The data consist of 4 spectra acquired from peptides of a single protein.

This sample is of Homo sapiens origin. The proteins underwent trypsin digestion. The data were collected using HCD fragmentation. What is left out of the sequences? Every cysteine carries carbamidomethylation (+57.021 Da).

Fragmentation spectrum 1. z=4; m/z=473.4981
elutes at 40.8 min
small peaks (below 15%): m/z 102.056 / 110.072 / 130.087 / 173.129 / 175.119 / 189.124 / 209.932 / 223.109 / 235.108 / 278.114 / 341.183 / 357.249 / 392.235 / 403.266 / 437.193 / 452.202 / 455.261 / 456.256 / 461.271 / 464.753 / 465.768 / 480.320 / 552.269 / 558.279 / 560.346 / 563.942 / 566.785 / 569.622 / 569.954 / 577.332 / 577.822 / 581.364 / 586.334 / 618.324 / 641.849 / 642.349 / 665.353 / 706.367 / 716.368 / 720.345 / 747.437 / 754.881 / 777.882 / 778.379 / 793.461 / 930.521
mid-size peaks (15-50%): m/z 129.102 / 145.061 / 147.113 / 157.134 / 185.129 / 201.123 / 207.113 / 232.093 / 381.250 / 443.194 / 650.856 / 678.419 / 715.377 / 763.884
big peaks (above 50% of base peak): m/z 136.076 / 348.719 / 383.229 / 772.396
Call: LAYNEEQIHKFDKQK (confidence 0.99)
Marked peaks:
Imm-Y: 136.076
y12(2+): 772.396
a2: 157.134
y1-H2O: 129.102
int(AY-CO): 207.113
y11(2+): 715.377
y12-NH3(2+): 763.884
y1: 147.113
b2: 185.129
y10(2+): 650.856
y1-NH3: 130.087
Imm-E: 102.056
y13(3+) iso1: 569.954
y11-H2O(2+): 706.367
y3: 403.266
Imm-H: 110.072
int(YN): 278.114
int(AY): 235.108
y9-NH3(2+): 577.822
y13(3+): 569.622
y10-H2O(2+) iso1: 642.349
y6: 793.461
y10-H2O(2+): 641.849
y9(2+): 586.334
y7: 930.521
y9-H2O(2+): 577.332

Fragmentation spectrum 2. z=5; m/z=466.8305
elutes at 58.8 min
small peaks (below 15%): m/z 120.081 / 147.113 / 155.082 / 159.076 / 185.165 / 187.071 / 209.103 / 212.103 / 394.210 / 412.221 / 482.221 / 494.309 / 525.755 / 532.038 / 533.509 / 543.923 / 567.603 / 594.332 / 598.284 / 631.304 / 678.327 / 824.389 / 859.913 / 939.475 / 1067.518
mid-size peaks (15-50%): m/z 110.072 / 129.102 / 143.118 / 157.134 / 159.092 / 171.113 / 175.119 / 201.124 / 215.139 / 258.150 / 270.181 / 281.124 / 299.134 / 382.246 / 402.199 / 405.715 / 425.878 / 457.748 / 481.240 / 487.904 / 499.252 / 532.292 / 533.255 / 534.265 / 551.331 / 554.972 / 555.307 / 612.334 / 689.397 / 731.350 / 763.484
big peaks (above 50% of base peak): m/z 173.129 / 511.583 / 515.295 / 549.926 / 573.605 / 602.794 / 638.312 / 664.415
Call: LSPGGSLADAWAHQEGTHPKDR (confidence 0.99)
Marked peaks:
y14(3+): 549.926
y15(3+): 573.605
y4: 515.295
y13(3+): 511.583
y11(2+): 638.312
a2: 173.129
y10(2+): 602.794
y12(3+): 487.904
Imm-W: 159.092
a3: 270.181
Imm-H: 110.072
y1: 175.119
b2: 201.124
y11(3+): 425.878
b6-H2O: 481.240
y4(2+): 258.150
y10(3+): 402.199
b6: 499.252
y9(2+): 534.265
int(SPGG): 299.134
y12(2+): 731.350
b7: 612.334
y7(2+): 405.715
int(AD): 187.071
y9-NH3(2+): 525.755
b5: 412.221
b7-H2O: 594.332
y15(2+): 859.913
int(GT): 159.076
int(PGG): 212.103
y9: 1067.518
y14(2+): 824.389
b5-H2O: 394.210
y19(3+): 678.327
int(PG): 155.082
int(AH): 209.103
y8: 939.475

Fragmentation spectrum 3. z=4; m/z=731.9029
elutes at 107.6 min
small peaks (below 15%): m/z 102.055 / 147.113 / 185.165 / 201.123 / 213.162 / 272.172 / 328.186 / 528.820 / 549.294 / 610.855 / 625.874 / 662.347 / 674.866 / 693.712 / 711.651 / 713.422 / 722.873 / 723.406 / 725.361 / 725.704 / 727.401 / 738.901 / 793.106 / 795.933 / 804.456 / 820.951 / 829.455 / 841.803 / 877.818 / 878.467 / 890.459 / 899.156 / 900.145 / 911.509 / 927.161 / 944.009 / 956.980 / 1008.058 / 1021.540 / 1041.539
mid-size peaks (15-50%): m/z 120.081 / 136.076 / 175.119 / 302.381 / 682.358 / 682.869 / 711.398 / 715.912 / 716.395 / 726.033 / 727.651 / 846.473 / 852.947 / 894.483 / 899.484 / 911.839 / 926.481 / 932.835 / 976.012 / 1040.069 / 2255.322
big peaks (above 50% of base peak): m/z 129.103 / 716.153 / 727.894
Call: KTGDLFAIKVFNNISFLRPVDVQM[+15.9949]R (confidence 0.99)
Marked peaks:
parent-NH3(4+): 727.651
b13-NH3(2+): 716.395
y24(3+): 932.835
y15(2+): 926.481
Imm-F: 120.081
y16(2+): 976.012
y11(2+): 682.358
y15-CH4SO(2+): 894.483
b8: 846.473
y14(2+): 852.947
y17(2+): 1040.069
y1: 175.119
parent-H2O(4+): 727.401
y17(3+): 693.712
y23(3+): 899.156
y13(2+): 795.933
b11(2+): 610.855
y12(2+): 738.901
y17-CH4SO(2+): 1008.058
b8-NH3: 829.455
y21(3+): 841.803
b6: 662.347
y14-CH4SO(2+): 820.951

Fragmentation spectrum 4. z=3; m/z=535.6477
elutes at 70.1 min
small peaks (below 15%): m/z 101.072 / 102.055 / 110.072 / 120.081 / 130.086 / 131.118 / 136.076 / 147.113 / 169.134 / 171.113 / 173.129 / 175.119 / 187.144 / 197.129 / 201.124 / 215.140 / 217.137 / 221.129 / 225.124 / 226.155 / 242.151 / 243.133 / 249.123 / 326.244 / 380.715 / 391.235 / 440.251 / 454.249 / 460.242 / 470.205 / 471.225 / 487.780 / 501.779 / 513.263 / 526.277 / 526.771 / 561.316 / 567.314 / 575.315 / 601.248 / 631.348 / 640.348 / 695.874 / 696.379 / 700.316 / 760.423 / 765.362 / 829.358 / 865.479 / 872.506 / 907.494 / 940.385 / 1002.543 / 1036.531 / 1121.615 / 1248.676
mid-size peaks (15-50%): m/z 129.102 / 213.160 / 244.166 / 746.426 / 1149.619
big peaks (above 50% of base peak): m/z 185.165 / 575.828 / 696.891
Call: LVLEPGRLAQHFPK (confidence 0.99)
Marked peaks:
y12(2+): 696.891
a2: 185.165
y10(2+): 575.828
y2: 244.166
b2: 213.160
y13(2+): 746.426
y1-H2O: 129.102
y11(2+): 640.348
Imm-F: 120.081
y2-H2O: 226.155
y1: 147.113
Imm-H: 110.072
int(LE-CO): 215.140
y3: 391.235
y10-NH3(2+): 567.314
int(LE): 243.133
y1-NH3: 130.086
y11-H2O(2+): 631.348
int(LE-H2O): 225.124
Imm-E: 102.055
Imm-Q: 101.072
b3: 326.244

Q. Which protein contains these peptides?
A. Serine/threonine-protein kinase TBK1 (TBK1, Q9UHD2).

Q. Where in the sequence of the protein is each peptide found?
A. KTGDLFAIKVFNNISFLRPVDVQMR (30-54), LVLEPGRLAQHFPK (359-372), LSPGGSLADAWAHQEGTHPKDR (526-547), LAYNEEQIHKFDKQK (575-589).

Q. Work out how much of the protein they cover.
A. 76 of the 729 residues, or 10%.